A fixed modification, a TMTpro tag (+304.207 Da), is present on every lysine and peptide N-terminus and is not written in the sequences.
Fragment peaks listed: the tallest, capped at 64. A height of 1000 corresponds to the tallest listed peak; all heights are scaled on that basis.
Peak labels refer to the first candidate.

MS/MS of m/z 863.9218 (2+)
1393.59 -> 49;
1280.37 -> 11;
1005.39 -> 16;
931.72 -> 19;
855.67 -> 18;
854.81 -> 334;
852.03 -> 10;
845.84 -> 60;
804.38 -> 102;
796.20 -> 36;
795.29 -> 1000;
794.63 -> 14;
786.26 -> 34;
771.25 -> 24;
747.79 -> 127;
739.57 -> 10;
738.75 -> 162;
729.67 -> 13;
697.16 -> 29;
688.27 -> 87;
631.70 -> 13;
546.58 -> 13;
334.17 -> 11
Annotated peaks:
334.17,y3+
771.25,b4+
854.81,p-H2O++
1005.39,b6+
1393.59,b10+
Best candidate: DSTYSM[Oxidation]SSTLTLT
Posterior probability: 90%
Intensity explained: 20% | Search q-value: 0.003 | Observed mass: 1725.829 Da | Specificity: one end was not made by the enzyme

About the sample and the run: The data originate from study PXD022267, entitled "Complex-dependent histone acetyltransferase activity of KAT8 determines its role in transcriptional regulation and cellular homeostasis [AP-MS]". Sampled organism(s): Homo sapiens. Recorded for this sample: strain: THP-1; material: cells, anti-FLAG immunoprecipitate; treatment: anti-FLAG pull-down; mixed bait: parental, FLAG-KANSL2, FLAG-KANSL3, FLAG-KAT8. The peptides come from proteins digested with trypsin. Run on Orbitrap Fusion Lumos, fragmented with CID. The fragment scans are low resolution (about ±0.5 m/z).